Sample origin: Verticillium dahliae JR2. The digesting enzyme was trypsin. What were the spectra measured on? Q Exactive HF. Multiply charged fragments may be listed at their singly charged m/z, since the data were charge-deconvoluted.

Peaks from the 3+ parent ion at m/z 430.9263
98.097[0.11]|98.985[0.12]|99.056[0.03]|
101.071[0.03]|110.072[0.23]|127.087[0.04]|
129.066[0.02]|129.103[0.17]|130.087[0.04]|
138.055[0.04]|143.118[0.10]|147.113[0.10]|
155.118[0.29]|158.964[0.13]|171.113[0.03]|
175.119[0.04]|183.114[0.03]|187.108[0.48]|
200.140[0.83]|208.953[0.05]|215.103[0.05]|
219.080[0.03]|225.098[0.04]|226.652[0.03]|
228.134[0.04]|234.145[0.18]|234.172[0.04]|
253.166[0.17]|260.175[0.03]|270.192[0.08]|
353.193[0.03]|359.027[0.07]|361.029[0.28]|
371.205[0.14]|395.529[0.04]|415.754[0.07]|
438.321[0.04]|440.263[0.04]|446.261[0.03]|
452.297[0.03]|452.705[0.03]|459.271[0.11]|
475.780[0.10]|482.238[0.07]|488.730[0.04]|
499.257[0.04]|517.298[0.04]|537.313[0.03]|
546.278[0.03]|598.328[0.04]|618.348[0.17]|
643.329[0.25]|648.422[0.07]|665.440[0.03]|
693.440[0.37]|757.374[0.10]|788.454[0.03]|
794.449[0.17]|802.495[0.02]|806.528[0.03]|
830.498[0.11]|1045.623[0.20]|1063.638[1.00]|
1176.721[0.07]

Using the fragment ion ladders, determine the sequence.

A precursor at m/z 430.9263 with charge 3+ means a neutral mass of 1289.757 Da.

With water plus a proton (19.018) as the starting point, the y ladder from the C-terminus reads:
y1 147.113: +128.095 = K
y2 234.145: +87.032 = S
y3 371.205: +137.060 = H
y4 499.257: +128.052 = Q
y5 598.328: +99.071 = V
y7 794.449: +196.121 = maybe P + V; order not shown
y9 1063.638: +269.189 = maybe L/I + R; order not shown
y10 1176.721: +113.083 = L/I
Gap from the last y ion to MH+: 114.04 = G with the terminal +57.02

Starting from a proton (1.007), the b series reads from the N-terminus:
b2 228.134: +227.127 = maybe A + R, or L/I + N, or Q + V; order not shown
b(n) 693.440: +465.306 = an unread stretch

Together the steps give [+57.0215]-GL<269.189><196.121>VQHSK, with each open stretch written as its mass. Leu and Ile weigh the same, so both are written L.

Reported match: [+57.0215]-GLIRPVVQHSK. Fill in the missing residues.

The gap of 269.189 is IR, calculated 269.185.
The gap of 196.121 is PV, calculated 196.121.
The whole peptide comes to 1289.757 Da, against 1289.757 measured.

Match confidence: 85%
Fragment ions:
* 101.071 = immonium Q
* 110.072 = immonium H
* 129.103 = y1-H2O
* 130.087 = y1-NH3
* 147.113 = y1
* 200.140 = a2
* 225.098 = int HS
* 228.134 = b2
* 234.145 = y2
* 270.192 = int IR
* 353.193 = y3-H2O
* 371.205 = y3
* 452.297 = int RPVV
* 475.780 = y8²⁺
* 482.238 = y4-NH3
* 499.257 = y4
* 598.328 = y5
* 665.440 = a6
* 693.440 = b6
* 794.449 = y7
* 1045.623 = y9-H2O
* 1063.638 = y9
* 1176.721 = y10